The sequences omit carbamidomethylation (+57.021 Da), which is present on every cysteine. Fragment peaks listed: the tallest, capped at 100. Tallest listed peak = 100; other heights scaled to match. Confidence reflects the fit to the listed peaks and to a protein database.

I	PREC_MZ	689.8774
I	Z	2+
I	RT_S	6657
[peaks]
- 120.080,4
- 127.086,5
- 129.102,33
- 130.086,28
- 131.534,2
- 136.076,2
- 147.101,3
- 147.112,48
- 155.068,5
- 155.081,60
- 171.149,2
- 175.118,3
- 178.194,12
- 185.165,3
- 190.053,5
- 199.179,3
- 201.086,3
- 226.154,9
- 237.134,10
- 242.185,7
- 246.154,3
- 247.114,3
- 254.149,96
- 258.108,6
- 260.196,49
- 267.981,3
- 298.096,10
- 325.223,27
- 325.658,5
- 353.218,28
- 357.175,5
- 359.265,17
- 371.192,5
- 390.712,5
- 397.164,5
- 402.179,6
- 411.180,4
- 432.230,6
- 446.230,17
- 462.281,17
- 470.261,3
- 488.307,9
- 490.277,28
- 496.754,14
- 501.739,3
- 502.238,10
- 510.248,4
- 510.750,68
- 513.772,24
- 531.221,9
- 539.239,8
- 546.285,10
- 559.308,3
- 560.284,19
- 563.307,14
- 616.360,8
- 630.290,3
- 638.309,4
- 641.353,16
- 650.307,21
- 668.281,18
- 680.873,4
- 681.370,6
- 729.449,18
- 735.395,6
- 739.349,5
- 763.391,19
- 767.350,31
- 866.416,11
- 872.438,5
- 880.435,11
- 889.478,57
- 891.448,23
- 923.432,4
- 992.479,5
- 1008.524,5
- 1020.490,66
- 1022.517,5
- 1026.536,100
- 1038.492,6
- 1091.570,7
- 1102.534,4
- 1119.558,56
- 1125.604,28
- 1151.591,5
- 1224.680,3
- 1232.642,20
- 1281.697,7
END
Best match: PGVVHCLQEVLK
Posterior probability: 0.99
PTMs: only the fixed ones
Monoisotopic mass: 1377.7439 Da
Error: -2.6 ppm
Backbone bonds with an ion: 11 of 11
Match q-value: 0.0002
Protein: Retinol-binding protein 3 (RBP3, P10745)
Protein positions: 327-338
Organism: Homo sapiens
Peak annotations:
- 1026.536: y(8)
- 254.149: b(3)
- 510.750: b(9) 2+
- 1020.490: b(9)
- 155.081: b(2)
- 889.478: y(7)
- 1119.558: b(10)
- 260.196: y(2)
- 147.112: y(1)
- 129.102: y(1)-H2O
- 1125.604: y(9)
- 130.086: y(1)-NH3
- 353.218: b(4)
- 490.277: b(5)
- 325.223: a(4)
- 513.772: y(8) 2+
- 891.448: b(8)
- 650.307: b(6)
- 1232.642: b(11)
- 763.391: b(7)
- 560.284: b(10) 2+
- 729.449: y(6)
- 446.230: b(8) 2+
- 359.265: y(3)
- 462.281: a(5)
- 641.353: y(11) 2+
- 563.307: y(9) 2+
- 298.096: internal-HC
- 237.134: internal-VH
- 502.238: b(9)-NH3 2+
- 226.154: a(3)
- 488.307: y(4)
- 531.221: internal-CLQE
- 616.360: y(5)
- 539.239: internal-HCLQ
- 1281.697: y(11)
- 1091.570: a(10)
- 242.185: y(2)-H2O
- 258.108: internal-QE
- 402.179: internal-CLQ
- 735.395: a(7)
- 681.370: prec-NH3 2+
- 127.086: a(2)
- 325.658: b(6) 2+
- 1008.524: y(8)-H2O
- 371.192: internal-LQE
- 357.175: internal-QEV
- 397.164: internal-VHC
- 411.180: internal-HCL
- 1102.534: b(10)-NH3
- 510.248: internal-VHCL
- 680.873: prec-H2O 2+
- 1224.680: y(10)
- 470.261: internal-LQEV
- 501.739: b(9)-H2O 2+

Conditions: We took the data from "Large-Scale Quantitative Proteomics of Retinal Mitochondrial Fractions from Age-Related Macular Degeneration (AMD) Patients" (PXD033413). The analysed material came from Homo sapiens. The sample: material: retinal pigment epithelium, organelle-enriched fraction; clinical group: early AMD (Minnesota Grading System stage 2). Enzyme used for proteolysis: trypsin. Spectrometer: Orbitrap Fusion Lumos.